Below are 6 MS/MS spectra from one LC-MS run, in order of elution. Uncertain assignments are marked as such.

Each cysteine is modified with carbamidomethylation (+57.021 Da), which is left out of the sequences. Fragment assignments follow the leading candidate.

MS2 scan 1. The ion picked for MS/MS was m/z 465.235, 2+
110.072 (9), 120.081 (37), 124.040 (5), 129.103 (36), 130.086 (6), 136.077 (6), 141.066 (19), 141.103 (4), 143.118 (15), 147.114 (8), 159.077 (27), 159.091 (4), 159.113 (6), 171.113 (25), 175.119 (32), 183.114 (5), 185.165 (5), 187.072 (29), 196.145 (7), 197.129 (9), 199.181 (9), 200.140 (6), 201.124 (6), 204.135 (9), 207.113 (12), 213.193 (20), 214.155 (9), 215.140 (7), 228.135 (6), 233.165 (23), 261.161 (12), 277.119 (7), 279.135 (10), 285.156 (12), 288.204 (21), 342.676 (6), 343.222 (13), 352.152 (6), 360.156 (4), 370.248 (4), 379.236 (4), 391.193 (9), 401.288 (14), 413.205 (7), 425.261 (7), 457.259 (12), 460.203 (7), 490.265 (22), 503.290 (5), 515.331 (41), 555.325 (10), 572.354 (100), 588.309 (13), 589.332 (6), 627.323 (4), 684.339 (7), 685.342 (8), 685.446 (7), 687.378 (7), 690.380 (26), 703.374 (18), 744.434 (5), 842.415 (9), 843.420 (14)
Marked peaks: -
Sequences that fit: unknown

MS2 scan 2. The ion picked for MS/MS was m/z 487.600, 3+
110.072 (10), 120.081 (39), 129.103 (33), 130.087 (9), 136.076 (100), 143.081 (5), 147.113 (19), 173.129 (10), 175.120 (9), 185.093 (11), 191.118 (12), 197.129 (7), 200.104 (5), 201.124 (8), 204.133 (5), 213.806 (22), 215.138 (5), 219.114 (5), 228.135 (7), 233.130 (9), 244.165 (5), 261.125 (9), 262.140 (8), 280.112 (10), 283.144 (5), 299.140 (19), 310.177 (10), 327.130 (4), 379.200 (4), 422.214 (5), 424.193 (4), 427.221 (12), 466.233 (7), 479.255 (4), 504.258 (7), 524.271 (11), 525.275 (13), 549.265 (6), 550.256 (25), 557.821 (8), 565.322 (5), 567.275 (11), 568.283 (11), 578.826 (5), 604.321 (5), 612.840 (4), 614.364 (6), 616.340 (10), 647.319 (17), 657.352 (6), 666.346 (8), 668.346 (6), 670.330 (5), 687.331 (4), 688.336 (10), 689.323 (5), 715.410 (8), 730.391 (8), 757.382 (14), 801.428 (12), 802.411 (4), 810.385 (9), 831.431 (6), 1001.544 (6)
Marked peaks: y1 at 147.11, y2 at 204.13, y7 at 730.39, y8 at 801.43, y10 at 1001.54, y11(2+) at 557.82, y13(2+) at 657.35, b2 at 219.11, y1-H2O at 129.10, y1-NH3 at 130.09, y12-H2O(2+) at 612.84, a2 at 191.12, Imm-F at 120.08
Sequences that fit: {"FAQLTVAGTRPDGK": 0.95}
PTMs: none
Calculated monoisotopic mass: 1459.7783 Da
Intensity explained: 24%
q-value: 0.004
Protein: Replication factor C subunit 4 isoform X1 (rfc4, A0AC58GPY3)
Protein's organism: Danio rerio

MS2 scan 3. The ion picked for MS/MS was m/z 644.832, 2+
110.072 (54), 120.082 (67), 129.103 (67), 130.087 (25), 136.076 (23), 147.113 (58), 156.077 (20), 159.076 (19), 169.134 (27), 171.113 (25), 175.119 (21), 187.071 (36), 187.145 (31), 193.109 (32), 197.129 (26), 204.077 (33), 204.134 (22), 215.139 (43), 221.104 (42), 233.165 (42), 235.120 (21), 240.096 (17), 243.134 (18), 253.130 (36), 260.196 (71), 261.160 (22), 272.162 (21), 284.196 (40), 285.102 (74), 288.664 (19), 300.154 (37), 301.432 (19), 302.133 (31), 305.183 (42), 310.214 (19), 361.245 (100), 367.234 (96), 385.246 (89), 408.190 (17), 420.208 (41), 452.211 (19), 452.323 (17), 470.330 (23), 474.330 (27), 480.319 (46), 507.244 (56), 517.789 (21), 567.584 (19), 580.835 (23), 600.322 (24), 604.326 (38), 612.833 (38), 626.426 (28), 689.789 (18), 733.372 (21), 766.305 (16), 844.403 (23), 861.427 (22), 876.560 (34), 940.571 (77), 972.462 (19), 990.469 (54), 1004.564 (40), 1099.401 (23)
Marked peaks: -
Sequences that fit: unidentified

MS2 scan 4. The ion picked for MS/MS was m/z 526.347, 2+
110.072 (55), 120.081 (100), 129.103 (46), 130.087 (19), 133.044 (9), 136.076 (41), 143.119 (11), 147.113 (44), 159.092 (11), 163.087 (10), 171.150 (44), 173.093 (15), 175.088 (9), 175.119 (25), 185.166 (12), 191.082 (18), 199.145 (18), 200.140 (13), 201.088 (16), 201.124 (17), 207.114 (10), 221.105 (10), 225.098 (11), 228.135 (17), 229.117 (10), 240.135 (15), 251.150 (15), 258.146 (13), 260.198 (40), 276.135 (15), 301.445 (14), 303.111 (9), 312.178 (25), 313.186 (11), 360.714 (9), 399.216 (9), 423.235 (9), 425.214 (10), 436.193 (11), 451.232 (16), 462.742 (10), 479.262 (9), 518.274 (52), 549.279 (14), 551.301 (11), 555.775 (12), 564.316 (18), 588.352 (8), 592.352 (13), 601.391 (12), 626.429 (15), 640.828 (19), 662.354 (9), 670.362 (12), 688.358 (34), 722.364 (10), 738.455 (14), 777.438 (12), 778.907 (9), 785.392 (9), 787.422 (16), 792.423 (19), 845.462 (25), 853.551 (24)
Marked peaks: y1 at 147.11, y6 at 626.43, y8 at 853.55, b2 at 199.15, b3 at 313.19, y1-H2O at 129.10, y1-NH3 at 130.09, y2-H2O at 200.14, y2-NH3 at 201.12, a2 at 171.15
Sequences that fit: {"VVNIVPVIAK": 0.45, "another sequence or form": 0.55}
Probable co-eluting peptide: LPSHNIYGLGEHVHQTFR, 4+, precursor 527.02. Ions: y1 at 175.12, y3 at 423.24, b5 at 549.28, y5 at 688.36, y6 at 787.42

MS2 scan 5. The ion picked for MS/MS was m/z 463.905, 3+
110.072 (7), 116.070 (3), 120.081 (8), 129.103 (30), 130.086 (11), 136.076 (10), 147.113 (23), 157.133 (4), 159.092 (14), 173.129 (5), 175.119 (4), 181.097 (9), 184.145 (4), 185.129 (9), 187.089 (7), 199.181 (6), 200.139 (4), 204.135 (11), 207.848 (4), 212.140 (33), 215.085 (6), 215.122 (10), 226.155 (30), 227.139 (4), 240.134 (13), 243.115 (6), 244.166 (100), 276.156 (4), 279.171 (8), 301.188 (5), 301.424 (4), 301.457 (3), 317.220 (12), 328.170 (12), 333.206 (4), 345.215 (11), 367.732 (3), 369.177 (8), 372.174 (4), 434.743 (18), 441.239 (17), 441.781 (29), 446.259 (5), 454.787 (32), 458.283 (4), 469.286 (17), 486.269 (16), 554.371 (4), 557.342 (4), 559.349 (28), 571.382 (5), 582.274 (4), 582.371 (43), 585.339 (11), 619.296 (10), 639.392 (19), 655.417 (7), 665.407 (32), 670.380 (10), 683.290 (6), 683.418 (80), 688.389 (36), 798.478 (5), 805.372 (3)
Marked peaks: y1 at 147.11, y2 at 276.16, y5 at 619.30, y6 at 805.37, b4 at 486.27, b5 at 585.34, y1-H2O at 129.10, y1-NH3 at 130.09, a5 at 557.34, Imm-W at 159.09
Sequences that fit: {"SRLEVWDDLEK": 0.80, "another sequence or form": 0.20}

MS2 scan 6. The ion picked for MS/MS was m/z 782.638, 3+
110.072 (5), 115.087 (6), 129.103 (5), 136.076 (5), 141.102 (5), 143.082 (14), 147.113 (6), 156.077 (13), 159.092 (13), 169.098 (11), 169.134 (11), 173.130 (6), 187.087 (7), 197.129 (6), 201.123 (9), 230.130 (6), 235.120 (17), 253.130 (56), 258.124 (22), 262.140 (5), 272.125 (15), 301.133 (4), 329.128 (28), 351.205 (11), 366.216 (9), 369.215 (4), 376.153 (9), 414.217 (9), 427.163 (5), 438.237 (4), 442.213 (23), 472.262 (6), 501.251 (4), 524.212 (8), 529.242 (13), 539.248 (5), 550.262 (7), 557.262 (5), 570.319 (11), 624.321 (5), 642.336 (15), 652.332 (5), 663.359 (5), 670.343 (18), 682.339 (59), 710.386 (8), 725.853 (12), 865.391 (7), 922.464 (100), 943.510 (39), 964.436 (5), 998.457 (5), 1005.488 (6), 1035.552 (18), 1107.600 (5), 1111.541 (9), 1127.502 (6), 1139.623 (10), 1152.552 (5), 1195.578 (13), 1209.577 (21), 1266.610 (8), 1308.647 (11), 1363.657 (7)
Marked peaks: -
Sequences that fit: none found
Seems to contain ions of: AWVGFDNQESITAK, 2+, precursor 783.38. Ions: y1 at 147.11, b2 at 258.12, b4 at 414.22, y9 at 1005.49, y10 at 1152.55, y11 at 1209.58, y12 at 1308.65

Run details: Source organism: Danio rerio. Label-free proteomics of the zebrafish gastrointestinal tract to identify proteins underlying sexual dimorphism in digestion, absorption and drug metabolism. The sample: material: gastrointestinal tract. Protease for the digest: trypsin. Instrument and fragmentation method: Q Exactive HF, HCD.